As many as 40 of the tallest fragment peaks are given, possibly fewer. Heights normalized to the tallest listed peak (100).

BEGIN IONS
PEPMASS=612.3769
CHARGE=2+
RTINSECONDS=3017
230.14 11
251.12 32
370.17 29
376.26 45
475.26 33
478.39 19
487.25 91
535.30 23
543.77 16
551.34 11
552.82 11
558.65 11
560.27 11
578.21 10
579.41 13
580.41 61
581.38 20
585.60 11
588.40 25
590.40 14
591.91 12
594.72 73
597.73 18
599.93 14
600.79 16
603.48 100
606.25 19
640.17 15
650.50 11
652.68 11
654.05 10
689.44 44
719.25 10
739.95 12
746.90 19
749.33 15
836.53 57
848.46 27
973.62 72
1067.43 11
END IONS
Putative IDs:
1. HLHFTLVK[TMT6plex] 99%
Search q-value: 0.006 | Observed mass: 1222.739 Da
Assignments:
* 376.26 = y1
* 475.26 = y2
* 588.40 = y3
* 689.44 = y4
* 836.53 = y5
* 973.62 = y6
* 487.25 = y6 2+
* 543.77 = y7 2+
* 251.12 = b2
* 535.30 = b4
* 749.33 = b6
* 848.46 = b7
* 478.39 = y6-H2O 2+
* 370.17 = b3-H2O
* 603.48 = precursor-H2O 2+

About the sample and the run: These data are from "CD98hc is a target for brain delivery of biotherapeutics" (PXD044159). The biological material was derived from Homo sapiens. Protease for the digest: trypsin. The measurements used Orbitrap Fusion as the mass spectrometer and CID for fragmentation. Fragment tolerance: 0.5 m/z.